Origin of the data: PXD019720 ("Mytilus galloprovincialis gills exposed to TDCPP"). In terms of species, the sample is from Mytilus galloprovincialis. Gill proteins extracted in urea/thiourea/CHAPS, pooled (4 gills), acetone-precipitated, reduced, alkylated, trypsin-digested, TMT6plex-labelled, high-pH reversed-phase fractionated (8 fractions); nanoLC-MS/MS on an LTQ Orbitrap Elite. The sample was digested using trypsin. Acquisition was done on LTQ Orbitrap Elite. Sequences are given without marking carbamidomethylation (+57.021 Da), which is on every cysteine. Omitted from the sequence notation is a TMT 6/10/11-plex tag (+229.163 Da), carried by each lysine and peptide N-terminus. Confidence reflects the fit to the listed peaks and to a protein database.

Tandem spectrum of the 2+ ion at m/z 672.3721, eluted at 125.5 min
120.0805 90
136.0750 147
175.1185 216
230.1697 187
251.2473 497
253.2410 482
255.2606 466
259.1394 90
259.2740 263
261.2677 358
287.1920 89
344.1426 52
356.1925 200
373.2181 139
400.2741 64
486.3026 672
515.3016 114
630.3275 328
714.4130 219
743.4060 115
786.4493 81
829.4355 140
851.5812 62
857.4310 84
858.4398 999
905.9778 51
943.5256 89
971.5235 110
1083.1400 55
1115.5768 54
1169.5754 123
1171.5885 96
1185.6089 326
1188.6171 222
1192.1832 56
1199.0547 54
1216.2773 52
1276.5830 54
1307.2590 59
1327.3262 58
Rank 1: GIDDLDLPTR
Confidence in the match: 0.99
Mods: only the fixed ones
Molecular formula: C55[13C]4H99N14[15N]O20
Share of listed intensity explained: 50%
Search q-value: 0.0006
Neutral mass: 1342.730 Da
Order not fixed by the main ion series: P8-T9
Annotated peaks: y1 (175.1185); tag ion (230.1697); y2-NH3 (259.1394); b1 (287.1920); internal IDD (344.1426); y3-NH3 (356.1925); y3 (373.2181); b2 (400.2741); y4 (486.3026); b3 (515.3016); b4 (630.3275); y6 (714.4130); b5 (743.4060); y7 (829.4355); b6 (858.4398); a7 (943.5256); b7 (971.5235)